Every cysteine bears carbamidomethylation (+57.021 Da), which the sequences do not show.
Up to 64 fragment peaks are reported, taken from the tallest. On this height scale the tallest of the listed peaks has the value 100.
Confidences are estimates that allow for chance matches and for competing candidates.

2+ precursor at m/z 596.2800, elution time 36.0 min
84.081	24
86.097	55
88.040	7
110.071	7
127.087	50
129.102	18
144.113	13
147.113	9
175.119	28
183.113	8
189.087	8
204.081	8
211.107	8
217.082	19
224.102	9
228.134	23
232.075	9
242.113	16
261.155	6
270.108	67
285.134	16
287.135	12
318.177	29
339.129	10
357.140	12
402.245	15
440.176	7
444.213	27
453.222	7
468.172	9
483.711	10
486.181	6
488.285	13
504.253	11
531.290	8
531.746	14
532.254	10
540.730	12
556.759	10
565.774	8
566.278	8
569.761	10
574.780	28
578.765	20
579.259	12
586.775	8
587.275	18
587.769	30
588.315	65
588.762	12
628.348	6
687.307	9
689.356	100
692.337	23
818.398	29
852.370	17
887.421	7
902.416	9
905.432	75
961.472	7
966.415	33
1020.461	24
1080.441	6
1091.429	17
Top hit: (+43.01)-KDSETGENIR, very likely, 90%
Formula: C46H78N16O21; Precursor mass error: -6.1 ppm; Matched intensity: 54%; Bonds covered: 8 of 9; Organism: Homo sapiens; Measured neutral mass: 1190.545 Da; Residues the ladder does not order: N8-I9
Ion assignments: 84.081 is imm. K-NH3, 86.097 is imm. L/I, 88.040 is imm. D, 144.113 is a1, 175.119 is y1, 189.087 is int. SE-CO, 217.082 is int. SE, 270.108 is b2-NH3, 287.135 is b2, 357.140 is b3-NH3, 402.245 is y3, 444.213 is y8-H2O++, 453.222 is y8++, 486.181 is b4-NH3, 531.290 is y4, 587.275 is prec-H2O++, 587.769 is prec-NH3++, 588.315 is y5, 689.356 is y6, 818.398 is y7, 887.421 is y8-H2O, 905.432 is y8, 1020.461 is y9
Likely co-fragmented peptide: LNNCGM(+15.99)GIGGGK/2 at m/z 597.28, with 147.113 is y1, 228.134 is b2, 261.155 is y3, 318.177 is y4, 488.285 is y6, 692.337 is y8, 852.370 is y9, 966.415 is y10

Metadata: The material is from Homo sapiens. Sample details: material: glioblastoma cell line cells. The fragmentation method was HCD.